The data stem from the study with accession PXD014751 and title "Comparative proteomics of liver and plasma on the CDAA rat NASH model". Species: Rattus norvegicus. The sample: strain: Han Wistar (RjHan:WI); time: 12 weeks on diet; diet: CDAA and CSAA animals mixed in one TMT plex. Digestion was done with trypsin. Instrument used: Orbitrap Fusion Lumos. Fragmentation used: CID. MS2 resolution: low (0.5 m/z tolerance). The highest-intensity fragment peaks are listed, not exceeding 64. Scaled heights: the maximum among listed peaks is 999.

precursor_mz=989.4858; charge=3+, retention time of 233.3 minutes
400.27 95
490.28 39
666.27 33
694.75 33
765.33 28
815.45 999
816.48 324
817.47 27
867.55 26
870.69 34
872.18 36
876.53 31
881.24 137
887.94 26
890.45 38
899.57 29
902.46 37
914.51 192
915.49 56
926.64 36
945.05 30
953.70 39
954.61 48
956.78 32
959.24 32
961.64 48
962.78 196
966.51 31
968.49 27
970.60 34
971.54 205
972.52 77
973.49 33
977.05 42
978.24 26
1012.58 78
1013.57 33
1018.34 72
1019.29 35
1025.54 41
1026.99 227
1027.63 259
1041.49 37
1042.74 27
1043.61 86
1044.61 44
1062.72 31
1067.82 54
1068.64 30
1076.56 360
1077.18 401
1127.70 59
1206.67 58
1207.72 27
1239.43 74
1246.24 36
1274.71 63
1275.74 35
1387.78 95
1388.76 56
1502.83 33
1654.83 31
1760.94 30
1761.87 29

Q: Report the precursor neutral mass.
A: Using (m/z − 1.00728) × 3, the mass is 2965.436 Da.

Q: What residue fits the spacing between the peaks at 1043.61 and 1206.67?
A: Gap of 163.06 observed, consistent with residue mass 163.06 for tyrosine (Y).

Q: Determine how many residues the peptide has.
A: Peptide length = 24 residues.

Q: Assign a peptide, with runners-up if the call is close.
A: [+229.1629]-GLPSNNSLDFLDEEYEVPDLDVTR (99%)

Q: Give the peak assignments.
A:
- 400.27: b2+
- 490.28: y4+
- 815.45: y7+
- 881.24: b14++
- 899.57: b7+
- 914.51: y8+
- 915.49: y8+ iso1
- 962.78: b15++
- 1012.58: b8+
- 1013.57: b8+ iso1
- 1026.99: b16++
- 1043.61: y9+
- 1044.61: y9+ iso1
- 1076.56: b17++
- 1127.70: b9+
- 1206.67: y10+
- 1207.72: y10+ iso1
- 1274.71: b10+
- 1275.74: b10+ iso1
- 1387.78: b11+
- 1388.76: b11+ iso1
- 1502.83: b12+
- 1760.94: b14+
- 1761.87: b14+ iso1